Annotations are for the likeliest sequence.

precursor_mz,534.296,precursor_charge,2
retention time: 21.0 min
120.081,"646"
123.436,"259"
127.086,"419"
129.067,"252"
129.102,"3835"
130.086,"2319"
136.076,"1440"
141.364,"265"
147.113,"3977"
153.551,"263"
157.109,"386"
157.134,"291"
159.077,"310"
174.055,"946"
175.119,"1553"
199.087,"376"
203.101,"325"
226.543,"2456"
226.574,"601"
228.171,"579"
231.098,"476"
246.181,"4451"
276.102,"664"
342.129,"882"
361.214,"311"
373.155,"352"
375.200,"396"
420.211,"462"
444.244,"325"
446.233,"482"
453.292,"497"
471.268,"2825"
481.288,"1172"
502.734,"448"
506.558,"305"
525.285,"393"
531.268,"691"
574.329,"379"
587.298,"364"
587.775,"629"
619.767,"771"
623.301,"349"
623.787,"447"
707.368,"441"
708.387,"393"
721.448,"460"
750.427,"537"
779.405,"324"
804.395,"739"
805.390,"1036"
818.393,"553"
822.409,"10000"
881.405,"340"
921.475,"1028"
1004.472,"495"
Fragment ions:
m/z 147.113: y1
m/z 246.181: y2
m/z 587.298: y5
m/z 481.288: b4
m/z 822.409: b7
m/z 921.475: b8
m/z 129.102: y1-H2O
m/z 130.086: y1-NH3
m/z 228.171: y2-H2O
m/z 804.395: b7-H2O
m/z 805.390: b7-NH3
m/z 453.292: a4
m/z 525.285: precursor-H2O++
m/z 342.129: internal-PED
Ranked matches:
- RPNIPEDVK (confidence 0.95)
Formula: C46H78N14O15
Matched intensity: 56%
Species: Fervidobacterium changbaicum
Neutral mass: 1066.577 Da
Residues the ladder does not order: R1-I4, P5-D7

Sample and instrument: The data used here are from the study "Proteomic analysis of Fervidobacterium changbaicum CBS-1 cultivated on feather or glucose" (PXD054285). Organism(s): Fervidobacterium changbaicum. Sample details: strain: CBS-1; genome: CP026721. Peptides were generated by digestion with trypsin. Instrument used: Orbitrap Exploris 480.